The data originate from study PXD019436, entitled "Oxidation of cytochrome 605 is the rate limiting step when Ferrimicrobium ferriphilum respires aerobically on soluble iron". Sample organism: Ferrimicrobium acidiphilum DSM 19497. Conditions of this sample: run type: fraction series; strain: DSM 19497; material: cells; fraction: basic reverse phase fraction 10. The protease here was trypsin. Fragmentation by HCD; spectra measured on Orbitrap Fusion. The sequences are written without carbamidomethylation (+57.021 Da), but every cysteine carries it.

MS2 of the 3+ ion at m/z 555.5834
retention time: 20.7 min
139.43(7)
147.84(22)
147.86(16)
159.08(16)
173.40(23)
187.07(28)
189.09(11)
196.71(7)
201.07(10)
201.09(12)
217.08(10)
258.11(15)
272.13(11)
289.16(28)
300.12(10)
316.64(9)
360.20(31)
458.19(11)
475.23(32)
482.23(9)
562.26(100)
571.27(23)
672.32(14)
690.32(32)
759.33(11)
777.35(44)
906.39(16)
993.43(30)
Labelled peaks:
562.26 y_6
777.35 y_8
690.32 y_7
475.23 y_5
360.20 y_4
993.43 y_10
187.07 b_2
289.16 y_3
571.27 b_6
159.08 a_2
906.39 y_9
258.11 b_3
672.32 b_7
201.09 internal-EA
759.33 y_8-H2O
189.09 internal-TS
458.19 b_5
272.13 internal-AEA
Suggested sequence: GEAEALTSESQSDAGGR
ID confidence: very strong
PTMs: none
Elemental formula: C64H105N21O31
Monoisotopic mass: 1663.7285 Da
Precursor error: -0.1 ppm
Bonds covered: 12 of 16
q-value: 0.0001
Protein: Transcriptional regulator YqjI (yqjI, A0A0D8FT50)
Organism: Ferrimicrobium acidiphilum
Neutral mass: 1663.728 Da
Stretches of unproven order: G1-E2, E4-A5, G15-R17